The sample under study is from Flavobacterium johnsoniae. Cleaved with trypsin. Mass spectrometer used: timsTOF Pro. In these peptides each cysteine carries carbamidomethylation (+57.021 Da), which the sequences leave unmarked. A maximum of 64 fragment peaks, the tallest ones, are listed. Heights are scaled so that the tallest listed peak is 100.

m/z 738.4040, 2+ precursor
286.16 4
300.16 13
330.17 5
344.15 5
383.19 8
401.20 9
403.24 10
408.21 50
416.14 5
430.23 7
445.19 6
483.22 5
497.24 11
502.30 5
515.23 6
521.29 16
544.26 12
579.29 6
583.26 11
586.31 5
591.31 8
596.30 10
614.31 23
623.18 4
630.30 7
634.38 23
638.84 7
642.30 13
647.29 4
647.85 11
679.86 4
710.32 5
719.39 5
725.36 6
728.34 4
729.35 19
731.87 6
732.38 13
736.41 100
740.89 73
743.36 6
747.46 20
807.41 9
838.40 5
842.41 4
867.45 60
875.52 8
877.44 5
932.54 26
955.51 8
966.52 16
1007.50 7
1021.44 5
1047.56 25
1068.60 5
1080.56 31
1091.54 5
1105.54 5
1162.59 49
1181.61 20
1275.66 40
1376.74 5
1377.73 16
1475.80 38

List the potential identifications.
* VTLDN[Deamidated]GQLLISSSK (99%)

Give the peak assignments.
330.17: internal TLD, 344.15: internal LDN[Deamidated], 408.21: y4, 416.14: internal DN[Deamidated]GQ, 445.19: internal TLDN[Deamidated], 521.29: y5, 544.26: b5, 583.26: b6-H2O, 634.38: y6, 679.86: y13-H2O^2, 729.35: b7, 747.46: y7, 842.41: b8, 875.52: y8, 932.54: y9, 955.51: b9, 1047.56: y10, 1068.60: b10, 1162.59: y11, 1275.66: y12, 1376.74: y13, 1475.80: precursor